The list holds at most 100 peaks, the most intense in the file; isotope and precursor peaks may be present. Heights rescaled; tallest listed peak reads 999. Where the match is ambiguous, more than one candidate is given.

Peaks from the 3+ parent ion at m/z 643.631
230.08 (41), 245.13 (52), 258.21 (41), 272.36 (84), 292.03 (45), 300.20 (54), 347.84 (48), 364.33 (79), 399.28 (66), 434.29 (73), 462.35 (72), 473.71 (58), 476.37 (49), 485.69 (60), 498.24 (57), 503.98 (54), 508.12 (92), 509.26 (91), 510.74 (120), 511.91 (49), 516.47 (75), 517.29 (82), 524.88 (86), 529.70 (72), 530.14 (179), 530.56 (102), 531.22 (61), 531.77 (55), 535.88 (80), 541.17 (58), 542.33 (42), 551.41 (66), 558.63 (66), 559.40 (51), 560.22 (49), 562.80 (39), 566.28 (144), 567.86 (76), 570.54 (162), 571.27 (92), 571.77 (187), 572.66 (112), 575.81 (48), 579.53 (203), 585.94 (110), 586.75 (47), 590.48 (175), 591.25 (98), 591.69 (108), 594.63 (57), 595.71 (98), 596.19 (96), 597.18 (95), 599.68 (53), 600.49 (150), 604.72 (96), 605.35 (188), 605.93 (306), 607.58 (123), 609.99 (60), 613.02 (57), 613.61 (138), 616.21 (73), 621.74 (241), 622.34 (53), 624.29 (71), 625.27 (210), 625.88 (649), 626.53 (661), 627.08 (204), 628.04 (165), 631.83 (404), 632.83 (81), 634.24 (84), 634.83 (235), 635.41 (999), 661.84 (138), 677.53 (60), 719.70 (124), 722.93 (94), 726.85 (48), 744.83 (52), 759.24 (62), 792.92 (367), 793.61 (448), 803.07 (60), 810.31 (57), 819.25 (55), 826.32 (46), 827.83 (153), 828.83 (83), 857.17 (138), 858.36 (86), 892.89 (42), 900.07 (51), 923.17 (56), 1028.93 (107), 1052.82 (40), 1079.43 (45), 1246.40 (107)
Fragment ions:
462.35,y7(2+)
661.84,y10(2+)
719.70,y11(2+)
792.92,y12(2+)
857.17,y13(2+)
571.77,y13(3+)
567.86,b9(2+)
625.27,b10(2+)
827.83,b13(2+)
Best hit: DTKFDRENQNYNEQK, 90%
Mods: none | Theoretical neutral mass: 1927.8660 Da | Cleavages seen: 8 of 14 | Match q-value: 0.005 | Observed mass: 1927.871 Da

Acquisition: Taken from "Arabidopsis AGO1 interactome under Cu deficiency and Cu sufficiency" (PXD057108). The sample comes from Arabidopsis thaliana. Experimental condition: strain: Col-0; material: seedlings; time: 12 days growth; extract: Strep-Tactin affinity purification of TST-AGO1 complexes. Proteolytic enzyme: trypsin. Precursors were fragmented using CID; instrument: Orbitrap Fusion. Fragments were measured at unit resolution, so match them within 0.5 m/z.